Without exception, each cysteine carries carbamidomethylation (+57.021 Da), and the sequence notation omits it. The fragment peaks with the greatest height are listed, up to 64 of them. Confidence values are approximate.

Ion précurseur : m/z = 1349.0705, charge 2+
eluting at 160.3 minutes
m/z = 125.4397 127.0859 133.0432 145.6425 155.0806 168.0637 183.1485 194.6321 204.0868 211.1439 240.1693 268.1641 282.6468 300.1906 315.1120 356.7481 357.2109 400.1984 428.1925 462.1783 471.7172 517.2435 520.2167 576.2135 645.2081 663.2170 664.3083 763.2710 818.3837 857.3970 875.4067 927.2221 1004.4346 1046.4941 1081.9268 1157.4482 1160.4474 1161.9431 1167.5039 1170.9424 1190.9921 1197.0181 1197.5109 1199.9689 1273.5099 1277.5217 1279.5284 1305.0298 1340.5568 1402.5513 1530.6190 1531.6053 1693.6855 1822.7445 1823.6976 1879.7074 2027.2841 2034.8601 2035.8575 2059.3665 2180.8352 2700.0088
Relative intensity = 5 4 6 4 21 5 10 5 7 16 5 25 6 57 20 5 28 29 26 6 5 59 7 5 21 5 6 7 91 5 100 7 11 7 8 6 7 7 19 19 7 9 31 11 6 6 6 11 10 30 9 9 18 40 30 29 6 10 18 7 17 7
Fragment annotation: y_3 +PLA 300.1906, y_4 +G 357.2109, y_5 +C 517.2435, y_6 +F 664.3083, y_8 +PG 818.3837, y_9 +G 875.4067, y_10 +E 1004.4346, y_11 +Y 1167.5039, y_21^2+ 1197.0181, b_6 663.2170, b_10 1160.4474, b_11 +L 1273.5099, b_12 +E 1402.5513, b_13 +Q 1530.6190, b_14 +Y 1693.6855, b_15 +E 1822.7445, b_20^2+ 1170.9424, b_6-18 645.2081, b_19-18^2+ 1081.9268, b_20-18^2+ 1161.9431, precursor-17^2+ 1340.5568, int. GP-28 127.0859, int. GP 155.0806, int. PL-28 183.1485, int. PL 211.1439, int. GPL 268.1641, int. CGP 315.1120, int. CGPL 428.1925, int. PGFC 462.1783, imm(C(cam)) 133.0432
Rank 1: GSCPTCPEDRLEQYEGPGFCGPLA
Probability: 99%
Also possible: none
PTMs: only the fixed ones
Elemental formula: C113H169N31O40S3
Precursor error: -1.5 ppm
Order not shown by the fragments: G1-C3, P4-C6, P7-R10, P17-G18, P22-A24

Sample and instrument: Taxon: Homo sapiens. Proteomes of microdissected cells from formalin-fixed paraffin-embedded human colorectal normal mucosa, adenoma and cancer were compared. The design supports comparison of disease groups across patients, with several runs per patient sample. Sample details: material: colorectal tissue, microdissected cells (FFPE); clinical group: normal mucosa. For these spectra the fragmentation method was HCD.